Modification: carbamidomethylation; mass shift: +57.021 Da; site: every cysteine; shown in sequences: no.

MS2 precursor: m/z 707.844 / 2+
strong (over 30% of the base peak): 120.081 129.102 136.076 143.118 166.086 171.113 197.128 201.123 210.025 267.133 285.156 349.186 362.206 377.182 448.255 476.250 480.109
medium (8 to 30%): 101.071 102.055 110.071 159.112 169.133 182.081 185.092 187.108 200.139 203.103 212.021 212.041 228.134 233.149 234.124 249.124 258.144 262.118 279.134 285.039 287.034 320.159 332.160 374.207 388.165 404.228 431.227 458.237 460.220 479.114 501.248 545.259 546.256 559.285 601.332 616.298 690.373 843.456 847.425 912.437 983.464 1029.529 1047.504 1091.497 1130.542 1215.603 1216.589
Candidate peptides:
1. GLNFASKEEATTF, confident
Modifications: none
Theoretical neutral mass: 1413.6776 Da
Bond coverage: 8 of 12
Precursor neutral mass: 1413.673 Da
Order not shown by the fragments: G1-L2, S6-E8, E9-A10
Fragment matches: y1 at 166.086, y2 at 267.133, y8 at 912.437, y9 at 983.464, y10 at 1130.542, b2 at 171.113, b3 at 285.156, b8 at 847.425, b10 at 1047.504, y2-H2O at 249.124, b12-H2O^2 at 616.298, a2 at 143.118, Imm-E at 102.055, Imm-F at 120.081

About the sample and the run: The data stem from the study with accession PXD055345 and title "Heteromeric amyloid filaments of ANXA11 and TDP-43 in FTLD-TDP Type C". Biological source: Homo sapiens. Sarkosyl-insoluble filaments, HFIP disassembly, urea, reduction/alkylation, chymotrypsin digestion, STAGE-tip fractionation (5-60% MeCN), nanoLC C18, Q Exactive Plus, DDA top15. Conditions of this sample: material: prefrontal cortex, sarkosyl-insoluble filament extract; clinical group: FTLD-TDP type C; extract: sarkosyl-insoluble, chymotrypsin digest; fraction: 2. Enzyme: chymotrypsin. Acquired on Q Exactive Plus with HCD.